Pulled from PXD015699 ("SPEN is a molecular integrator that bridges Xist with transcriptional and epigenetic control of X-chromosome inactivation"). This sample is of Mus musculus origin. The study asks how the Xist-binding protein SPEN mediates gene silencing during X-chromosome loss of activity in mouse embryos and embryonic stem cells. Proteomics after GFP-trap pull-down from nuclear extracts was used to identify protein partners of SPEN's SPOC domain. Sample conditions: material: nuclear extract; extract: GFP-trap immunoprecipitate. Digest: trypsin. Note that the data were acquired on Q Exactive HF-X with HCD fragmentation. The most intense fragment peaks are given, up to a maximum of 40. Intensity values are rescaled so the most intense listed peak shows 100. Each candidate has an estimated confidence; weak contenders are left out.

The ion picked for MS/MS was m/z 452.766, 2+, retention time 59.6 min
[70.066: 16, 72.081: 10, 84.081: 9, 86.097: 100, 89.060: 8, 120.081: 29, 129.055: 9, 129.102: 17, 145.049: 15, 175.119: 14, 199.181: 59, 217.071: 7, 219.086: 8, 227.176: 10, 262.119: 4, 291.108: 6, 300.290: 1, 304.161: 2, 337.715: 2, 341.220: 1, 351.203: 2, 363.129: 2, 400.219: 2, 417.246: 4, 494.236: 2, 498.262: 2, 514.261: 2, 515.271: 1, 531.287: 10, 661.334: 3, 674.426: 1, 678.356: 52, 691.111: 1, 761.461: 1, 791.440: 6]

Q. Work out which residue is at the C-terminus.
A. Arginine, i.e. R.

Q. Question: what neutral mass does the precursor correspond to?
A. 903.517 Da. Working: subtract the proton mass 1.00728 from the m/z, then multiply by 2.

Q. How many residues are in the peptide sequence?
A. 7 residues long.

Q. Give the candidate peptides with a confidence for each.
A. LIFNLER - very strong, 99%

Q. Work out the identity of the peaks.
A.
* 175.119 = y1
* 304.161 = y2
* 417.246 = y3
* 531.287 = y4
* 678.356 = y5
* 791.440 = y6
* 227.176 = b2
* 400.219 = y3-17
* 514.261 = y4-17
* 661.334 = y5-17
* 199.181 = a2
* 262.119 = int. FN
* 86.097 = imm. L/I
* 120.081 = imm. F

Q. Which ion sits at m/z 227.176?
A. m/z 227.176 is due to b2, that is, the first 2 residues (LI), charge 1+.

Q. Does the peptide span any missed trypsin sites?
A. Count: 0.

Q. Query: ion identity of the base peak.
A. m/z 86.097, ion imm. L/I, the immonium ion of leucine or isoleucine.